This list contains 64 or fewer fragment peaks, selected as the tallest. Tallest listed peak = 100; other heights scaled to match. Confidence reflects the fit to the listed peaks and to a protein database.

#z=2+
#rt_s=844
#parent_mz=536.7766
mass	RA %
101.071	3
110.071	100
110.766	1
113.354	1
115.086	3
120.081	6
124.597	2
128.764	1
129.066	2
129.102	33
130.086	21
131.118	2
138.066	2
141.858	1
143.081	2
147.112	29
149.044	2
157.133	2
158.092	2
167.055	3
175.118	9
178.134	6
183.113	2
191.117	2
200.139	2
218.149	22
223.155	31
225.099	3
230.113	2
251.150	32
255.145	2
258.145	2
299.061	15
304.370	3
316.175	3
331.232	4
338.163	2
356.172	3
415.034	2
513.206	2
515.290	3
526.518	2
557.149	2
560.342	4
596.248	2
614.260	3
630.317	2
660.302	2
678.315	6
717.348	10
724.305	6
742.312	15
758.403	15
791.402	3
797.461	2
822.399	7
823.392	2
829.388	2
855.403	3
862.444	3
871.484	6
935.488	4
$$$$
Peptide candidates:
1. HLM[Oxidation]DTQLAK | 0.99
PTMs: oxidation on M3
Matched intensity: 76%
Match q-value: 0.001
Measured neutral mass: 1071.539 Da
Order taken from the database: M3-D4
Peak labels:
- 147.112: y1
- 218.149: y2
- 331.232: y3
- 560.342: y5
- 822.399: y7
- 935.488: y8
- 251.150: b2
- 513.206: b4
- 614.260: b5
- 742.312: b6
- 855.403: b7
- 129.102: y1-H2O
- 130.086: y1-NH3
- 200.139: y2-H2O
- 758.403: y7-CH4SO
- 871.484: y8-CH4SO
- 596.248: b5-H2O
- 678.315: b6-CH4SO
- 724.305: b6-H2O
- 791.402: b7-CH4SO
- 862.444: b8-CH4SO
- 223.155: a2
- 230.113: int. TQ
- 101.071: Imm-Q
- 110.071: Imm-H

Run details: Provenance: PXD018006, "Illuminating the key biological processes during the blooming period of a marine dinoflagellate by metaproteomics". organism=Prorocentrum donghaiense. Sample details: material: cells (field phytoplankton); setting: coastal sea, dinoflagellate bloom area; extract: tryptic peptides, high-pH reversed-phase fraction. The proteins underwent trypsin digestion. Fragment spectra were generated by HCD and measured on Q Exactive HF.